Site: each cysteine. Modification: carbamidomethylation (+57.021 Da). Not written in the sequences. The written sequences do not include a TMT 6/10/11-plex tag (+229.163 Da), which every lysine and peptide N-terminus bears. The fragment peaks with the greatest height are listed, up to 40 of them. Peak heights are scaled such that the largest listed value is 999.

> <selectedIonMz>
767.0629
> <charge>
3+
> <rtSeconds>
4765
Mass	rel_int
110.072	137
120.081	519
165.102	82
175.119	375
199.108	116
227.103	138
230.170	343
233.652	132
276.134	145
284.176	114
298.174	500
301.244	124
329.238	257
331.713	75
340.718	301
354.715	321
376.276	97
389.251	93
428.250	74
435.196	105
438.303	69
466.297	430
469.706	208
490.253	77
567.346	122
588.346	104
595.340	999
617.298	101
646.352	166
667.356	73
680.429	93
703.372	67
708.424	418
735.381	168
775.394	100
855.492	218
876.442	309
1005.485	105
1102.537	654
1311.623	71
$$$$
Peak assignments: immonium H 110.07, immonium F 120.08, y1 175.12, PE-CO internal 199.11, PE internal 227.10, whole tag 230.17, b2++ 233.65, FQ internal 276.13, b3++ 298.17, a1 301.24, b1 329.24, b4++ 354.72, y3 389.25, b5++ 428.25, a2 438.30, b2 466.30, a3 567.35, b3 595.34, y5 646.35, a4 680.43, b10-H2O++ 703.37, b4 708.42, y6 775.39, b5 855.49, y7 876.44, y8 1005.49, y9 1102.54
Plausible peptides:
#1 VHEIFQVDPETEQEITR 99%
PTMs: only the fixed ones
Molecular formula: C98[13C]4H160N25[15N]O34
Calculated monoisotopic mass: 2298.1695 Da
Cleavages seen: 12 of 16
From protein: Envoplakin (EVPL, Q92817)
Residues: 1196-1212
Organism: Homo sapiens
Measured neutral mass: 2298.167 Da
Residues the ladder does not order: Q6-D8, Q13-E14, I15-T16

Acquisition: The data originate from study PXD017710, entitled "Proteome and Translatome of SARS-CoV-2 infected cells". Species of origin: Homo sapiens. The sample: run type: fraction series; material: cells; fraction: 2. Enzyme used for proteolysis: trypsin. Setup: Q Exactive HF, HCD.